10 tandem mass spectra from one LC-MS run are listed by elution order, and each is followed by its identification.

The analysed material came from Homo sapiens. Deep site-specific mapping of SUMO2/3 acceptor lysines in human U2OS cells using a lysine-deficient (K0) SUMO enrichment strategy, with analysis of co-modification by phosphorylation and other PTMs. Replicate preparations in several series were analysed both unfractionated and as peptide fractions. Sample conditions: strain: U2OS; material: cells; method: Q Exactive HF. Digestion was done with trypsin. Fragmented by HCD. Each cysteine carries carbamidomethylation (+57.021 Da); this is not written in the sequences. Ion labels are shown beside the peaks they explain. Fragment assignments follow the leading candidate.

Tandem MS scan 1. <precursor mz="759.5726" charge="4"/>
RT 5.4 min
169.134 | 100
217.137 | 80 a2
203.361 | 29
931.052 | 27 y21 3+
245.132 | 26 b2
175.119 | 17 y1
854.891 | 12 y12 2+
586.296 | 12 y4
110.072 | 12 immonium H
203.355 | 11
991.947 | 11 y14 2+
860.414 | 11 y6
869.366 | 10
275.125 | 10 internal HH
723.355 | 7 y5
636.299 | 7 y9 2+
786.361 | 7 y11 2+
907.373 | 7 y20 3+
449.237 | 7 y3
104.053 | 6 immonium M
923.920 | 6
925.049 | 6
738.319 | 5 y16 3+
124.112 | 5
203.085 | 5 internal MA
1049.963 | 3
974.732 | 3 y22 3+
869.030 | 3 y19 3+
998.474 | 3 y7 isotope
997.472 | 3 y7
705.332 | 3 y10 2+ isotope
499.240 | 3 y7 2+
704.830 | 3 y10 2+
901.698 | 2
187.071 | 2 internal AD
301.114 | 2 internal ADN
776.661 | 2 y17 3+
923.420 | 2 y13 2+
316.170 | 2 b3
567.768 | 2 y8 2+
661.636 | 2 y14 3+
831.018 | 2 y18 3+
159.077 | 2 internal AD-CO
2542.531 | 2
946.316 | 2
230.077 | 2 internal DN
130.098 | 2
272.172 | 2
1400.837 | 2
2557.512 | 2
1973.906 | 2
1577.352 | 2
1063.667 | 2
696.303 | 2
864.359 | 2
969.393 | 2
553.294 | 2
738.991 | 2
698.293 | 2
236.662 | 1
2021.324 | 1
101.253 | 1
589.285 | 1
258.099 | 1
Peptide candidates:
1. LMADNYDDDHHHYHHHHHHHHHR (0.99)
Intensity explained: 60% | Cleavages seen: 20 of 22 | Protein: ERC protein 2 (ERC2, O15083)

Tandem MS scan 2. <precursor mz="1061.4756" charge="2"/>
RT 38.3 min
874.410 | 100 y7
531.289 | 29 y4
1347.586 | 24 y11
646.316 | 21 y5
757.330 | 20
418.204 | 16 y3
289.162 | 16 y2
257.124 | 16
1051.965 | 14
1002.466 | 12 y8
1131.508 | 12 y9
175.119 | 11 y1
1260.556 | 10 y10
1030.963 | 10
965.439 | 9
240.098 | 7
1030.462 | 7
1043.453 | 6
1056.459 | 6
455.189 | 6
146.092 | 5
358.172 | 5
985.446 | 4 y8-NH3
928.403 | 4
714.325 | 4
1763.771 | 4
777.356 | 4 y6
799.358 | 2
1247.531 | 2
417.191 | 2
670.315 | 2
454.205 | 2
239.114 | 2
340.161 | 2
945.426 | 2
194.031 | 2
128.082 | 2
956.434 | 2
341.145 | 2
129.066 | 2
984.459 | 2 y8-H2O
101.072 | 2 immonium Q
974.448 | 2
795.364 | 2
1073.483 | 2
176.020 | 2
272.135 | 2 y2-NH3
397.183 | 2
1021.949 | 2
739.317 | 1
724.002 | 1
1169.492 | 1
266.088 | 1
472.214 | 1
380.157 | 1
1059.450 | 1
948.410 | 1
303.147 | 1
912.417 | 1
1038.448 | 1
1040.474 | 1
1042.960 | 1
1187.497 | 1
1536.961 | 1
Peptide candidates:
1. [Acetyl]-ESEKMKSEEQPMDLENR (0.99)
Intensity explained: 59% | Cleavages seen: 11 of 16 | Protein: Remodeling and spacing factor 1 (RSF1, Q96T23)

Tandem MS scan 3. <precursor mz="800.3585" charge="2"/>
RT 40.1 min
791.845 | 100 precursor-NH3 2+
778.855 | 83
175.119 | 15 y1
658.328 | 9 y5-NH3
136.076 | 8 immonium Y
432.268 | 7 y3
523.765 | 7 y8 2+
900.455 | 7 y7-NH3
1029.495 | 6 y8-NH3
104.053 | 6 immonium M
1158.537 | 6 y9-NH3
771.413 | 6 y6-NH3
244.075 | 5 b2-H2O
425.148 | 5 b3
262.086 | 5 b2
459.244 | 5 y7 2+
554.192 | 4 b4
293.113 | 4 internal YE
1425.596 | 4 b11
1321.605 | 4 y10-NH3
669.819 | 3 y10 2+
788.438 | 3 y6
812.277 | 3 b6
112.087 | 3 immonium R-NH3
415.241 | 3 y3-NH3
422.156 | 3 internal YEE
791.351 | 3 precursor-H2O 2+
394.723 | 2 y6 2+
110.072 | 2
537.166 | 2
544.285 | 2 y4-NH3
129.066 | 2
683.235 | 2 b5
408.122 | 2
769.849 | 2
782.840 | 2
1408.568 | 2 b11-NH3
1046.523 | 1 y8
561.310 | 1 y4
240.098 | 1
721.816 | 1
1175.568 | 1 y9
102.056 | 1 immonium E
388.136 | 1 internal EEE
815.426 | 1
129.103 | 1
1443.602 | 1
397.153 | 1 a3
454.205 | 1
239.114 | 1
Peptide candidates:
1. [Carbamyl]-SMYEEEINETRR (0.99)
Intensity explained: 71% | Cleavages seen: 8 of 11 | Protein: Lamin-B1 (LMNB1, P20700)

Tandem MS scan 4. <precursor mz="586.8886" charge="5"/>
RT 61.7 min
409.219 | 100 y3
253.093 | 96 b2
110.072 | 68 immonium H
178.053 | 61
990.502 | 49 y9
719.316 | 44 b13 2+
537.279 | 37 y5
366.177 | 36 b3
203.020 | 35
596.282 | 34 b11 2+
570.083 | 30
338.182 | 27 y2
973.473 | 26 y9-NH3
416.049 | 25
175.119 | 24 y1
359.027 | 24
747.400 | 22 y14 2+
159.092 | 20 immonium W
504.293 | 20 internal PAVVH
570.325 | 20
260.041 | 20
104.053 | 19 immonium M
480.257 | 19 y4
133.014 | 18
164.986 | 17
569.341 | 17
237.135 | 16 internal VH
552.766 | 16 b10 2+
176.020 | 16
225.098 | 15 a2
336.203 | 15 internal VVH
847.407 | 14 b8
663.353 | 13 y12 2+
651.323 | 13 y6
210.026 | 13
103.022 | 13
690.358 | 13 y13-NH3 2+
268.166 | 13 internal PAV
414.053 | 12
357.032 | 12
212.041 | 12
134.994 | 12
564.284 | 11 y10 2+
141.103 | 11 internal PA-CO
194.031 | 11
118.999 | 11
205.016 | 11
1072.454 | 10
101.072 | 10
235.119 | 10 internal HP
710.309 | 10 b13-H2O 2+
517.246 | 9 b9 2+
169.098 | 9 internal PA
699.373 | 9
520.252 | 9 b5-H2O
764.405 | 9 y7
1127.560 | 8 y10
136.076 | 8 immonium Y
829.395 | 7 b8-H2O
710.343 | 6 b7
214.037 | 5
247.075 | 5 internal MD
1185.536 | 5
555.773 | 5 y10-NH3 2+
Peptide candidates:
1. DHLTAATHWASMDPAVVHPELNGAAYR (0.99)
Intensity explained: 67% | Cleavages seen: 18 of 26 | Protein: C-terminal-binding protein 1 (CTBP1, Q13363)

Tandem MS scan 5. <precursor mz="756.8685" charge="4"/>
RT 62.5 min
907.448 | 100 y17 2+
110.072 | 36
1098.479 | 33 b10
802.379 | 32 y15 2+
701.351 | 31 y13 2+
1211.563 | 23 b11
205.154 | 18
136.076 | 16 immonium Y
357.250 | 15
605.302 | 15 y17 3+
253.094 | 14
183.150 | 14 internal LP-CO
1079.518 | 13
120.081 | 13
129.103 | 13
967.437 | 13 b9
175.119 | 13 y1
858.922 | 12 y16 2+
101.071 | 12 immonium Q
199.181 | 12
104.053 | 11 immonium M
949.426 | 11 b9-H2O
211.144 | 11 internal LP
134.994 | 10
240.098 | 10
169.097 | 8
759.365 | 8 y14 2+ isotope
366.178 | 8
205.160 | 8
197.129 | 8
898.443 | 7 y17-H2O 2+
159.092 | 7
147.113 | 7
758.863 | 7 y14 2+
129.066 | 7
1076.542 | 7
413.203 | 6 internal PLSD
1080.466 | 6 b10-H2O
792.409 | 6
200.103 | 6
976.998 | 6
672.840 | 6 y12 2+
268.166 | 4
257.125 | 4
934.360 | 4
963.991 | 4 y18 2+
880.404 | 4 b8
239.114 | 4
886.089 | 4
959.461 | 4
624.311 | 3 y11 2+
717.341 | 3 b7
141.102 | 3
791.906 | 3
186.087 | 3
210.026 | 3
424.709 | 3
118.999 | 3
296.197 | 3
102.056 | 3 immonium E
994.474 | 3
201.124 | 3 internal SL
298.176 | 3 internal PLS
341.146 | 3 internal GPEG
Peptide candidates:
1. KDGESLSYSMLPLSDGPEGSSSRPQMIR (0.90)
Intensity explained: 60% | Cleavages seen: 12 of 27 | Protein: ZZ-type zinc finger-containing protein 3 (ZZZ3, Q8IYH5)

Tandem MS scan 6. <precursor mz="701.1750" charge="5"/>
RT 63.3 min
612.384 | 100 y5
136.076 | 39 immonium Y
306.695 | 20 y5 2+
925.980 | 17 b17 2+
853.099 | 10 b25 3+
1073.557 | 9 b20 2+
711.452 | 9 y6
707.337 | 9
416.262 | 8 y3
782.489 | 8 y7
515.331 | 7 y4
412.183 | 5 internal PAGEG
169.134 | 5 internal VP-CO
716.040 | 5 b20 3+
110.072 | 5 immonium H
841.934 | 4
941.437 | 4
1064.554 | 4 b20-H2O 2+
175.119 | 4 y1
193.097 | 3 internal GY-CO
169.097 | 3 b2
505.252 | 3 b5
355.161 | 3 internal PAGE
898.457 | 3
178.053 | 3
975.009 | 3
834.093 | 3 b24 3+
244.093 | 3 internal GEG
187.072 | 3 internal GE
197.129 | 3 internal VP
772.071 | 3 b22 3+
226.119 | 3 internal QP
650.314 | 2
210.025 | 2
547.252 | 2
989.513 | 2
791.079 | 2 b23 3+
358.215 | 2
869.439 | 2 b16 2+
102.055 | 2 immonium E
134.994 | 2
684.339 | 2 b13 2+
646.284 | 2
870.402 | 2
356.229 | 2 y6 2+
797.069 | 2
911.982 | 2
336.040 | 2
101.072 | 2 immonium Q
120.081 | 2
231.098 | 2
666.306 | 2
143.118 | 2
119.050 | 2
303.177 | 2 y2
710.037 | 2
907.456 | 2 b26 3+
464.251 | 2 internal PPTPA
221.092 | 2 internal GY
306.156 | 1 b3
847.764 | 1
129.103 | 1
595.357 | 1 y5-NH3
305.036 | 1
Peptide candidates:
1. APHAQPATVEHEVVRDLPPTPAGEGYAVPVIQR (0.99)
Intensity explained: 83% | Cleavages seen: 18 of 32 | Protein: Protein naked cuticle homolog 2 (NKD2, Q969F2)

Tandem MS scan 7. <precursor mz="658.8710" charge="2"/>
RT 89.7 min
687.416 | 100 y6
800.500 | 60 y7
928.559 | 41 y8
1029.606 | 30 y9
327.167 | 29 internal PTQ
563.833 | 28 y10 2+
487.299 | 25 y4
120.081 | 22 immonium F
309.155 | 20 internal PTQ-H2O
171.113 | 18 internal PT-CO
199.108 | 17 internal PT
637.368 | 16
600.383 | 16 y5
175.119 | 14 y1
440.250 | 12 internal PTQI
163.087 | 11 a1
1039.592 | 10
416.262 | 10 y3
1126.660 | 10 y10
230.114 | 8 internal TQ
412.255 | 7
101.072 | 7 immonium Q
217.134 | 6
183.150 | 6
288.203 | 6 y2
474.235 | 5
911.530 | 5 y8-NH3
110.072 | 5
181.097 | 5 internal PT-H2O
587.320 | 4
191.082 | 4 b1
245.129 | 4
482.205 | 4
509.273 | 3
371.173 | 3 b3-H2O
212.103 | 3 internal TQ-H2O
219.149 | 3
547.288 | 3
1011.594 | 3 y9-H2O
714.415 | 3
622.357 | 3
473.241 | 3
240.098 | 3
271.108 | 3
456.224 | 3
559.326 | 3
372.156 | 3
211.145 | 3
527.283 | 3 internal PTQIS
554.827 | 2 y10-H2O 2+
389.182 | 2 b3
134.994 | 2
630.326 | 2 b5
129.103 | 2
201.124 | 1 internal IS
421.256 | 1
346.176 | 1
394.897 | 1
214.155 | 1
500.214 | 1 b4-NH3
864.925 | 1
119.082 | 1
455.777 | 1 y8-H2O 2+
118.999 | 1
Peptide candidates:
1. [Carbamyl]-FPTQISLAQLR (0.99)
Intensity explained: 82% | Cleavages seen: 10 of 10 | Protein: Transcription intermediary factor 1-alpha (TRIM24, O15164)

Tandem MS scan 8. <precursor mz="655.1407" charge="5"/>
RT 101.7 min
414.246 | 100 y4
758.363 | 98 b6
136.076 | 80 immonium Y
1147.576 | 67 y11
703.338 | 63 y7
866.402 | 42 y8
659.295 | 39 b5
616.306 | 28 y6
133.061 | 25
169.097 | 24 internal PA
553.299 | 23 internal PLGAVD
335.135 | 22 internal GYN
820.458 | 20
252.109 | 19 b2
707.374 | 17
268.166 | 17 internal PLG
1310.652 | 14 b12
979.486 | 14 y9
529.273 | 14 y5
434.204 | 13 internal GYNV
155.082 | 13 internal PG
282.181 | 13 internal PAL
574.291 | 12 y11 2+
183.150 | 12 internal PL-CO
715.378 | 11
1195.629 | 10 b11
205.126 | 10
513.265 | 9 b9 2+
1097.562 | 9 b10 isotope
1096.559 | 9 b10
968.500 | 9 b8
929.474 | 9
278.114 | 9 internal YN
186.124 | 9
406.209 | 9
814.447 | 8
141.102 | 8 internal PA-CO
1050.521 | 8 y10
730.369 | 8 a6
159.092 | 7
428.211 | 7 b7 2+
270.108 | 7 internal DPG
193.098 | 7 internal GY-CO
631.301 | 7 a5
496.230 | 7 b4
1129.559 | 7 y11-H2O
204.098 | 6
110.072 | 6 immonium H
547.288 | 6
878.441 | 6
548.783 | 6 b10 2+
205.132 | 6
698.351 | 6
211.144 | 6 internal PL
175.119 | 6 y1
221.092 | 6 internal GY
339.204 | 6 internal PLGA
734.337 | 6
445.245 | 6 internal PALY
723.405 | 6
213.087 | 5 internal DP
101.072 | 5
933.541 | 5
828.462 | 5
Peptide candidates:
1. NHPFYVPLGAVDPGLLGYNVPALYSSDPAAR picked at isotope +1 (0.90)
Intensity explained: 83% | Cleavages seen: 19 of 30 | Protein: Atrophin-1 (ATN1, P54259)

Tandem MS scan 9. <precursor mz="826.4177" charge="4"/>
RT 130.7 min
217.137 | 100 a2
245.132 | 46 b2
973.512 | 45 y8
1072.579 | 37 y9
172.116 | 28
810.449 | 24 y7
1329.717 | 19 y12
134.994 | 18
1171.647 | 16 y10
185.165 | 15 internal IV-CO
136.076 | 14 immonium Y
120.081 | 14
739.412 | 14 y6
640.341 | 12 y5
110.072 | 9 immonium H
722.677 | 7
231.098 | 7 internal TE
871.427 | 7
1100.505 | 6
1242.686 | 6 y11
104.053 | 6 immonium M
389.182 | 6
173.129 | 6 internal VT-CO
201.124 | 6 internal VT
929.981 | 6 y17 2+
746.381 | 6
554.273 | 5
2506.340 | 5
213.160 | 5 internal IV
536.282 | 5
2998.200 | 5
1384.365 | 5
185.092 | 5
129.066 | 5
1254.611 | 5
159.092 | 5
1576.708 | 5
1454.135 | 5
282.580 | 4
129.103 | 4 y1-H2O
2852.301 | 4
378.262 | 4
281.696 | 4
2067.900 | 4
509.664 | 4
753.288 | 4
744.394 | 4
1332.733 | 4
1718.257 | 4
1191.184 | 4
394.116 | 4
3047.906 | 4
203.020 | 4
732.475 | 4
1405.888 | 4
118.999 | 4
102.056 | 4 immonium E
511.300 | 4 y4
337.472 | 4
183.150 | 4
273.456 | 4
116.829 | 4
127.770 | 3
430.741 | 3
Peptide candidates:
1. MIVTAYEHGLDNVTEEAVSAVVYAVENHLK picked at isotope +1 (0.85)
2. MIVTAYEHGLDN[Deamidated]VTEEAVSAVVYAVENHLK (0.05)
A deamidated peptide is hard to tell from a heavier isotope of the unmodified one.
Intensity explained: 63% | Cleavages seen: 11 of 29 | Protein: Transcriptional adapter 1 (TADA1, Q96BN2)

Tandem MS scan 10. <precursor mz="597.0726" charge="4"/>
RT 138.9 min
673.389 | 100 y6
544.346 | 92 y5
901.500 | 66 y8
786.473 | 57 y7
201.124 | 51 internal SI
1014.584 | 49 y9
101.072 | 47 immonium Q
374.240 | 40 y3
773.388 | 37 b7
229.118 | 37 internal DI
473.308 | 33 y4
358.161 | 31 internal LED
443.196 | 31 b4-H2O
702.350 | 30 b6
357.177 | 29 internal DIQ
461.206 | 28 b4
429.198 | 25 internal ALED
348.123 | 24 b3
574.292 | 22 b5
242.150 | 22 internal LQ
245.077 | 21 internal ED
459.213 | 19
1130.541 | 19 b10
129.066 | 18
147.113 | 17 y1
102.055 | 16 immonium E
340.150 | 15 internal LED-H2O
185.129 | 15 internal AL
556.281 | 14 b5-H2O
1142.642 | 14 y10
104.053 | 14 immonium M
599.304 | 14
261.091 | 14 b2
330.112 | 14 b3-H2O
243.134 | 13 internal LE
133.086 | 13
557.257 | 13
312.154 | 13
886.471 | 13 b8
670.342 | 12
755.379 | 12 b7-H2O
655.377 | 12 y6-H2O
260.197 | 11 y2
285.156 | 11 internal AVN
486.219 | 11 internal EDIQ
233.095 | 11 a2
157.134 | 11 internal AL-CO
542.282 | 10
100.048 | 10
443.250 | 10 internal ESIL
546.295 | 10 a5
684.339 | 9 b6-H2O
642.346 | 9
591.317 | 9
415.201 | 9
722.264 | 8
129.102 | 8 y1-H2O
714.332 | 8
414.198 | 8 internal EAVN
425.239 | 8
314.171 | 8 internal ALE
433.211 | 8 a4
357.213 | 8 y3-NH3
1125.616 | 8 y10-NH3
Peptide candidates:
1. MESILQALEDIQLDLEAVNIK (0.99)
Intensity explained: 87% | Cleavages seen: 18 of 20 | Protein: Testis-specific Y-encoded-like protein 2 (TSPYL2, Q9H2G4)